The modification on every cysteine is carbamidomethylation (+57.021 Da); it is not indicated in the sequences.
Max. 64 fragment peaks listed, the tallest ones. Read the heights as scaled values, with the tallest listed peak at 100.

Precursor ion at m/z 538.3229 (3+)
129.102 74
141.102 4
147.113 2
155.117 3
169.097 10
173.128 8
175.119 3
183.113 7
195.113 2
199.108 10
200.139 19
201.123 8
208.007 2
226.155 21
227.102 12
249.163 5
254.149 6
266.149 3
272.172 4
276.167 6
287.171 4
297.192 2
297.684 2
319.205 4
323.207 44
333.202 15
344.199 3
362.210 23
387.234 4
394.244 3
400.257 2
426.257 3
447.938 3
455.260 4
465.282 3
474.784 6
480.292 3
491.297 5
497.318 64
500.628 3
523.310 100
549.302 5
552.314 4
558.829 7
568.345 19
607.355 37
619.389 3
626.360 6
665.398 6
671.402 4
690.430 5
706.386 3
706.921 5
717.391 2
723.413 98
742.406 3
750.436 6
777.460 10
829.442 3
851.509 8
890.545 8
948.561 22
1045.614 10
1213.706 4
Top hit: LSAKPAPPKPEPKPR (prob. 0.60); or LSAKPAPPKPEPRPK (prob. 0.40)
Different peptides fit this precursor.
Fragment annotation, assuming the first: PA-CO internal (141.102), PA internal (169.097), a2 (173.128), y1 (175.119), b2-H2O (183.113), PP internal (195.113), PE-CO internal (199.108), AK internal (200.139), b2 (201.123), KP internal (226.155), PE internal (227.102), y4^2 (249.163), b3-H2O (254.149), PAP internal (266.149), y2 (272.172), SAK internal (287.171), AKP internal (297.192), PPK internal (323.207), b7^2 (333.202), y6^2 (362.210), KPAP internal (394.244), b4 (400.257), y7^2 (426.257), y12^3 (447.938), y8^2 (474.784), y4-NH3 (480.292), PAPPK internal (491.297), y4 (497.318), y14^3 (500.628), y9^2 (523.310), PPKPE internal (549.302), b11^2 (558.829), b6 (568.345), b12^2 (607.355), y5 (626.360), b7 (665.398), b13^2 (671.402), y6-NH3 (706.386), y13^2 (706.921), y6 (723.413), y14^2 (750.436), y7 (851.509), b9 (890.545), y8 (948.561), y9 (1045.614)

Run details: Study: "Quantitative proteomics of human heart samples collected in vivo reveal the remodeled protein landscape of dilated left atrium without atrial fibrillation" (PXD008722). Organism: Homo sapiens. Sample details: material: right atrium biopsy; clinical group: mitral valve regurgitation; fraction: 12. Digested with trypsin. The mass spectrometer used was Q Exactive, with HCD as the fragmentation method.